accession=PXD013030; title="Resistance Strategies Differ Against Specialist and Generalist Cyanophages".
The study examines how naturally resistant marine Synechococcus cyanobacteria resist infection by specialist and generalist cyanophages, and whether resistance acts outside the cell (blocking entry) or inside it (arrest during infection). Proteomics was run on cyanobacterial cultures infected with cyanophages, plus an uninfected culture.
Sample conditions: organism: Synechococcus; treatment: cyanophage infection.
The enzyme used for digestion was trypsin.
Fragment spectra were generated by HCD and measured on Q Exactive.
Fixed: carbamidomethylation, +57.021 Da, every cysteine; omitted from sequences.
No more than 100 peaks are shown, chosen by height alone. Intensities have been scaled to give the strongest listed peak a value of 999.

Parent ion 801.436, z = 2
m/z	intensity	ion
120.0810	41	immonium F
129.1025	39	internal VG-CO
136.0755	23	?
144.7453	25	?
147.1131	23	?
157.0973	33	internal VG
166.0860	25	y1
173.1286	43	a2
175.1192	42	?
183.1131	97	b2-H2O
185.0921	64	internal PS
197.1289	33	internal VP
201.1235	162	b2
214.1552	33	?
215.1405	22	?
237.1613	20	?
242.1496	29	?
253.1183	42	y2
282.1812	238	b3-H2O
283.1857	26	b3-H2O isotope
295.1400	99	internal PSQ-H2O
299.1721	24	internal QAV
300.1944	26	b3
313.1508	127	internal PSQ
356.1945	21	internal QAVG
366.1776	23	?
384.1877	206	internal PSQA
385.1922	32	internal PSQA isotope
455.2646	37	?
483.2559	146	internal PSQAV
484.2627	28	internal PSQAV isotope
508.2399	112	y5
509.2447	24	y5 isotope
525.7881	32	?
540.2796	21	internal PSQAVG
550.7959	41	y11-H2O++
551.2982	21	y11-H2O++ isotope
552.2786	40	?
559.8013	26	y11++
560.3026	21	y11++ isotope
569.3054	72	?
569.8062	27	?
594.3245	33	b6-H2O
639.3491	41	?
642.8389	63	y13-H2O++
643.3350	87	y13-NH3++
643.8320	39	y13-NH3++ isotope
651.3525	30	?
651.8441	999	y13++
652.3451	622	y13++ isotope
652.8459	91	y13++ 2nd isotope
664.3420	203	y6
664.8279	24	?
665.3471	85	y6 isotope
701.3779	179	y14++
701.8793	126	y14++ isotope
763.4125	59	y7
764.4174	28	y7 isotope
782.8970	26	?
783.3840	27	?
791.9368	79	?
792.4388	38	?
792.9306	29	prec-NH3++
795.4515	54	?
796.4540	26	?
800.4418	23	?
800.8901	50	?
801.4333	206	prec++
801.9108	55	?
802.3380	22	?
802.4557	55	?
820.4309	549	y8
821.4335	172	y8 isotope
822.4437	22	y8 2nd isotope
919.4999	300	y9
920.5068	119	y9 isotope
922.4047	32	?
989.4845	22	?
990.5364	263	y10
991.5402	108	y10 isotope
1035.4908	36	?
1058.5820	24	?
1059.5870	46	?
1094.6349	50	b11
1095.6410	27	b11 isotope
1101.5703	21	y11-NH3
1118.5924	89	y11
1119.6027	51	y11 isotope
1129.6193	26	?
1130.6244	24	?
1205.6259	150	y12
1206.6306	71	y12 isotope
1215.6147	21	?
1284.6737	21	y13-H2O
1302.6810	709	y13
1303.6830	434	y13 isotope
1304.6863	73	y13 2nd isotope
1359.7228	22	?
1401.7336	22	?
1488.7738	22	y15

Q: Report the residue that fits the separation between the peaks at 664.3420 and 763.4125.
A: The difference is 99.0705, which corresponds to valine (V), residue mass 99.0684.

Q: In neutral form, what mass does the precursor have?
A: Evaluating 2 × (m/z − 1.00728) gives 1600.857 Da.

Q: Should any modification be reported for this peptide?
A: No, none to report.

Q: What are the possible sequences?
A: {"ISVPSQAVGVRPSASF": "99%"}

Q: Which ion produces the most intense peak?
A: The annotation at m/z 651.8441 is y13++, which stands for the last 13 residues (PSQAVGVRPSASF), charge 2+.

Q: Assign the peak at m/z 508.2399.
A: The ion at m/z 508.2399 is y5, corresponding to the last 5 residues (PSASF), charge 1+.

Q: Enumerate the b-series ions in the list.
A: b2, b3 and b11.

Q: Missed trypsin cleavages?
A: None were missed.